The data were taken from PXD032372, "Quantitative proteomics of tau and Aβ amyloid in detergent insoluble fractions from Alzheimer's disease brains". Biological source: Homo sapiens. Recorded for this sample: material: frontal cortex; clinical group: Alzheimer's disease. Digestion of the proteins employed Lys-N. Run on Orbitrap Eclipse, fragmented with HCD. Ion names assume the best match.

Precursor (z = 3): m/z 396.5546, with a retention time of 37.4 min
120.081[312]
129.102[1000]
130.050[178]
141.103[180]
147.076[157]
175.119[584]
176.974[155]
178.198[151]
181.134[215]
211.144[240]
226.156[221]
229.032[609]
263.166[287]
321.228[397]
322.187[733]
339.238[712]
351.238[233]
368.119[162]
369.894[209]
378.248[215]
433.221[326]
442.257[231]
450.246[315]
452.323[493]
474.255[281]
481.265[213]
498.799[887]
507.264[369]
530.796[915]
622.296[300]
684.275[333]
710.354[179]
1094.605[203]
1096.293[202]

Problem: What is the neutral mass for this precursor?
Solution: In daltons, 1186.642, from (m/z − 1.00728) × 3.

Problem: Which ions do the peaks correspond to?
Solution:
120.08  F immonium
175.12  y1
226.16  b2
321.23  b3-H2O
322.19  y2
339.24  b3
433.22  y3-NH3
450.25  y3
452.32  b4
507.26  y4
622.30  y5

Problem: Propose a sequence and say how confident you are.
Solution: KPLLNDGQFR [99%]

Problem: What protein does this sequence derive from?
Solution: Carnitine O-palmitoyltransferase 2, mitochondrial (CPT2, P23786), residues 69 to 78.

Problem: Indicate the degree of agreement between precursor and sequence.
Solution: Theoretical m/z = 396.5559, thus error = -3.3 ppm.